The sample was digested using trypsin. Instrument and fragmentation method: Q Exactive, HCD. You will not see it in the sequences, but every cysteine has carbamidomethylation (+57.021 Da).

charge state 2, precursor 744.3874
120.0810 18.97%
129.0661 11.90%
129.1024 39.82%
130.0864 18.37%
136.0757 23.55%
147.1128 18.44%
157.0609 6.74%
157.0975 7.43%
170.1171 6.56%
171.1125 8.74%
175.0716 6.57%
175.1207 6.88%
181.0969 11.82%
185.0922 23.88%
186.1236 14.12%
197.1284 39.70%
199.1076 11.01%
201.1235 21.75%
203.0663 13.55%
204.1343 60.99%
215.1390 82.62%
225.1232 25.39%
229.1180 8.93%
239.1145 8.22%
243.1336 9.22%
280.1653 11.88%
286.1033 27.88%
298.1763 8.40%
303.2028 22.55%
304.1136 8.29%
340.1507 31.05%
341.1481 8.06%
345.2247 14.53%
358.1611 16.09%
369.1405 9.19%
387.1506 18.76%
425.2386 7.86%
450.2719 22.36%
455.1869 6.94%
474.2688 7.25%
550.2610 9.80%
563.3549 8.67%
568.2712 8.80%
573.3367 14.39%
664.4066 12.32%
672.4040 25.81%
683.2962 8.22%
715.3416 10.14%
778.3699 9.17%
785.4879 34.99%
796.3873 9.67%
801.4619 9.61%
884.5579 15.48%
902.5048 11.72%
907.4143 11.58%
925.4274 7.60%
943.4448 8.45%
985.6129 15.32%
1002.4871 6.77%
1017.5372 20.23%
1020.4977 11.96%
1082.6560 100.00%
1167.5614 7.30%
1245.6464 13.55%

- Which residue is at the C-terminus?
  Lysine, i.e. K.

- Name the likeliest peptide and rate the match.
  EIDIDTHTIFVGK
Confidence: 99%
Runners-up: n/a

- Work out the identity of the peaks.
  215.1390 → a(2)
204.1343 → y(2)
129.1024 → y(1)-H2O
340.1507 → b(3)-H2O
225.1232 → b(2)-H2O
303.2028 → y(3)
450.2719 → y(4)
201.1235 → int ID-CO
1017.5372 → y(9)
120.0810 → Imm-F
147.1128 → y(1)
130.0864 → y(1)-NH3
358.1611 → b(3)
186.1236 → y(2)-H2O
1245.6464 → y(11)
664.4066 → y(6)
1020.4977 → b(9)-H2O
902.5048 → y(8)
907.4143 → b(8)-H2O
801.4619 → y(7)
243.1336 → b(2)
229.1180 → int ID
563.3549 → y(5)
239.1145 → int TH
925.4274 → b(8)
157.0975 → int VG
1167.5614 → b(10)-H2O
455.1869 → int DTHT

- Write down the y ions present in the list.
  y1, y2, y3, y4, y5, y6, y7, y8, y9 and y11.

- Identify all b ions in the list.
  b2, b3 and b8.

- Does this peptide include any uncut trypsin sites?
  No site was missed.